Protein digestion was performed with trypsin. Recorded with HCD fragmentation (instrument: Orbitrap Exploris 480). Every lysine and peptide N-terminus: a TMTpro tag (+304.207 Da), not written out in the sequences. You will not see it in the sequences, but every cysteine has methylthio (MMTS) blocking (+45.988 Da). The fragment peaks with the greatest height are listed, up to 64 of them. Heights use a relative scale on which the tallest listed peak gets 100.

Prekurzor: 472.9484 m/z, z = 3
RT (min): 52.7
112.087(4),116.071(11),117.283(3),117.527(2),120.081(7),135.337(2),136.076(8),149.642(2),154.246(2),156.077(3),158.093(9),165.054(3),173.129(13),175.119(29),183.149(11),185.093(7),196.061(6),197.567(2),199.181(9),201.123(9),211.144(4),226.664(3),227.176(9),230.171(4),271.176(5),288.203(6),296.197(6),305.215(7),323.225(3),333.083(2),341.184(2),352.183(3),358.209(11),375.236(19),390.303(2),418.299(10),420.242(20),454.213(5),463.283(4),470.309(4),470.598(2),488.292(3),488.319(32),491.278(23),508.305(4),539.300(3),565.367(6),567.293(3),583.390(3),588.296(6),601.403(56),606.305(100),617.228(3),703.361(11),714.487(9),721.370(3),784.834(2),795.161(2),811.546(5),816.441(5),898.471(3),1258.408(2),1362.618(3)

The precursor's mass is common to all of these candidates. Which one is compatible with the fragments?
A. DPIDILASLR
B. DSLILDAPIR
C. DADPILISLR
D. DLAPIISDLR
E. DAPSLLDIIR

C fits best.

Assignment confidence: near certain, 99%
Peaks accounted for:
112.087 imm. R-NH3
158.093 y1-NH3
173.129 IS-CO internal
175.119 y1
183.149 PI-CO internal
199.181 IL-CO internal
201.123 IS internal
211.144 PI internal
227.176 IL internal
271.176 y2-NH3
288.203 y2
305.215 whole tag
358.209 y3-NH3
375.236 y3
420.242 b1
463.283 a2
470.309 y4-H2O
488.319 y4
491.278 b2
583.390 y5-H2O
588.296 b3-H2O
601.403 y5
606.305 b3
703.361 b4
714.487 y6
811.546 y7
816.441 b5